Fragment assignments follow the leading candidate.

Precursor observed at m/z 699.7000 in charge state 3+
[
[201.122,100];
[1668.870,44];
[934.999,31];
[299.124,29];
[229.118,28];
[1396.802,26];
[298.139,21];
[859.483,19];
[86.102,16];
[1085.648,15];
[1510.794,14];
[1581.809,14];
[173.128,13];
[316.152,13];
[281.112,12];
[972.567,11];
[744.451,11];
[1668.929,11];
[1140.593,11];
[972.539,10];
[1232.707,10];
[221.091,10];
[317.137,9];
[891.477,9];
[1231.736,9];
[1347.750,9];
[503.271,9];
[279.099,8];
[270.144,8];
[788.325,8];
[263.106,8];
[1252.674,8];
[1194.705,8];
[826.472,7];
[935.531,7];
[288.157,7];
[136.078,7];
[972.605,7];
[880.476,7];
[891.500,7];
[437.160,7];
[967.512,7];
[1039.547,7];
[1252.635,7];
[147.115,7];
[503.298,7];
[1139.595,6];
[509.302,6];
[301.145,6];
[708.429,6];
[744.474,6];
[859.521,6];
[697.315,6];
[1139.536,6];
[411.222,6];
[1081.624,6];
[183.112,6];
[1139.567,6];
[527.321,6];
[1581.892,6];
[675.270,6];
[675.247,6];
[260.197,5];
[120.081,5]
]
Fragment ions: 120.081 -> imm(F), 136.078 -> imm(Y), 147.115 -> y1+, 201.122 -> a2+, 229.118 -> b2+, 260.197 -> y2+, 288.157 -> a3+, 298.139 -> b3-H2O+, 316.152 -> b3+, 411.222 -> b4-H2O+, 503.271 -> y4+, 744.451 -> y6+, 859.483 -> y7+, 891.477 -> y15++, 934.999 -> y16++, 967.512 -> b17-NH3++, 972.567 -> y8+, 1085.648 -> y9+, 1232.707 -> y10+, 1347.750 -> y11+, 1510.794 -> y12+, 1668.870 -> y14+
Proposed sequence: DLSLSAYDFLIDKIDQIK (confident)
Modified residues: none; Theoretical neutral mass: 2096.1041 Da; Precursor error: -12.4 ppm; Explained intensity: 51%

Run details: Conditions of this sample: organism: Helicobacter pylori. Cleavage enzyme: trypsin.